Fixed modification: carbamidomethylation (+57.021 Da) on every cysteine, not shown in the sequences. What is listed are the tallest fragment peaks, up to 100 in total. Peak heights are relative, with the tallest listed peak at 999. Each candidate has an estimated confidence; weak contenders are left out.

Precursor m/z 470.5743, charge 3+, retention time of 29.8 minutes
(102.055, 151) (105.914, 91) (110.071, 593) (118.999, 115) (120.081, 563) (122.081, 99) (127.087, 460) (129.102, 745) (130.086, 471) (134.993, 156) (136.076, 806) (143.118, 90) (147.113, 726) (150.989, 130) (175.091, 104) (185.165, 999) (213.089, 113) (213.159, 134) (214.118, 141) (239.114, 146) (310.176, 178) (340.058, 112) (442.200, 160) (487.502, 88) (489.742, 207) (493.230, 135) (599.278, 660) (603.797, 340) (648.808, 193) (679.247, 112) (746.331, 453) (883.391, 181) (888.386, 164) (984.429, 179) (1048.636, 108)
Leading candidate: IVGGVTHAN[Deamidated]SYYK
Estimated probability: 99%
Mods: deamidation on N9
Mass error: +1.7 ppm
Protein match: Trimeric intracellular cation channel type B (TMEM38B, Q9NVV0)
Neutral mass: 1408.701 Da
Peak identities:
imm. H: 110.071
y1-H2O: 129.102
y1-NH3: 130.086
imm. Y: 136.076
y1: 147.113
a2: 185.165
b2: 213.159
internal VGG: 214.118
internal TH: 239.114
y2: 310.176
y7^2: 442.200
y11^2: 599.278
y12^2: 648.808
y6: 746.331
y7: 883.391
y8: 984.429

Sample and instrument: Sample origin: Homo sapiens. The sample: method: Q Exactive, LC-MS/MS. Digestion protease: trypsin. Precursors were fragmented using HCD.